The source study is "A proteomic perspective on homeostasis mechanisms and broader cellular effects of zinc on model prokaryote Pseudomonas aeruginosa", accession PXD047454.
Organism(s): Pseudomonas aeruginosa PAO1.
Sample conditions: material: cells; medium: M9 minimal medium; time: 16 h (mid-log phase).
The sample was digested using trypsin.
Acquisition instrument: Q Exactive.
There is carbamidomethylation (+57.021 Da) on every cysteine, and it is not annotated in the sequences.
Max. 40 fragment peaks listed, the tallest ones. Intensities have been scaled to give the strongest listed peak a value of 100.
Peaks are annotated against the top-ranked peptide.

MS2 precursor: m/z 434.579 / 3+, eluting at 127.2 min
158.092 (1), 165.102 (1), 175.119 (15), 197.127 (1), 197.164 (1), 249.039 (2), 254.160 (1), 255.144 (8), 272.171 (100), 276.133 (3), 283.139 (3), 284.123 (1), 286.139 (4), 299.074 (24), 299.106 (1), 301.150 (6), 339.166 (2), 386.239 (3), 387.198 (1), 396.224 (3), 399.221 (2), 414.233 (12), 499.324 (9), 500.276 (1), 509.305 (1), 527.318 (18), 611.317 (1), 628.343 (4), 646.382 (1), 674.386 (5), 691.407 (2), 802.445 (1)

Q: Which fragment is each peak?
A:
m/z 175.119: y(1)+
m/z 272.171: y(2)+
m/z 387.198: y(3)+
m/z 628.343: y(5)+
m/z 301.150: b(3)+
m/z 414.233: b(4)+
m/z 527.318: b(5)+
m/z 674.386: b(6)+
m/z 802.445: b(7)+
m/z 158.092: y(1)-NH3+
m/z 254.160: y(2)-H2O+
m/z 255.144: y(2)-NH3+
m/z 611.317: y(5)-NH3+
m/z 283.139: b(3)-H2O+
m/z 284.123: b(3)-NH3+
m/z 396.224: b(4)-H2O+
m/z 509.305: b(5)-H2O+
m/z 386.239: a(4)+
m/z 499.324: a(5)+
m/z 276.133: int. FQ
m/z 286.139: int. GDL
m/z 399.221: int. GDLL

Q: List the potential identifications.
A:
  KGDLLFQIDPR [secure]

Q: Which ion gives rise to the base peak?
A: Peak m/z 272.171 -> y(2)+: the last 2 residues (PR), charge 1+.

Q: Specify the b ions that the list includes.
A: b3, b4, b5, b6 and b7.

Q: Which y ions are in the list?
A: y1, y2, y3 and y5.

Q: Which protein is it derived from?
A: Resistance-Nodulation-Cell Division (RND) multidrug efflux membrane fusion protein MexE (mexE, Q9I0Y9), residues 88 to 98.